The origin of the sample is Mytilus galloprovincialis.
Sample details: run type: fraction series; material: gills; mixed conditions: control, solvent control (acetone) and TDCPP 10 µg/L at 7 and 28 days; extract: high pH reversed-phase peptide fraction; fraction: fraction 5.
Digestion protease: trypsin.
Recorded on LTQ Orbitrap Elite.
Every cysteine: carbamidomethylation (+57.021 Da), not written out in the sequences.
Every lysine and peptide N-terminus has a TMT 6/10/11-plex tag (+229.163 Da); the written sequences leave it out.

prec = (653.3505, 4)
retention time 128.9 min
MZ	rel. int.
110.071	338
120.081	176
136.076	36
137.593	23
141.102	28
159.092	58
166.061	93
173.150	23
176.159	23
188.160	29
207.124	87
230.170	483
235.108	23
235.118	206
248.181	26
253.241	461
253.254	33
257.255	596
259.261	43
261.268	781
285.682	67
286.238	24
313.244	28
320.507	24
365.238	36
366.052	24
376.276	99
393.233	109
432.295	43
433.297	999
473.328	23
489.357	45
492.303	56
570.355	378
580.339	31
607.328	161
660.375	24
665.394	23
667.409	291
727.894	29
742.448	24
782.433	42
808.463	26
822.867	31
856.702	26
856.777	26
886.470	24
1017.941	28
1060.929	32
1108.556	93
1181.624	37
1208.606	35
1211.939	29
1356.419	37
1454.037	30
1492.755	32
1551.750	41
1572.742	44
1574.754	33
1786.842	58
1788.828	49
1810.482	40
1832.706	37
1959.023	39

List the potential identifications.
YVDKWDTSFEVDPHGK (prob. 0.99)

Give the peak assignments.
376.276 = y1 | 433.297 = y2 | 570.355 = y3 | 285.682 = y3^2 | 667.409 = y4 | 782.433 = y5 | 393.233 = b1 | 492.303 = b2 | 607.328 = b3 | 365.238 = a1 | 207.124 = int PH-28 | 235.108 = int SF | 235.118 = int PH | 110.071 = immonium H | 120.081 = immonium F | 136.076 = immonium Y | 159.092 = immonium W | 230.170 = cleaved tag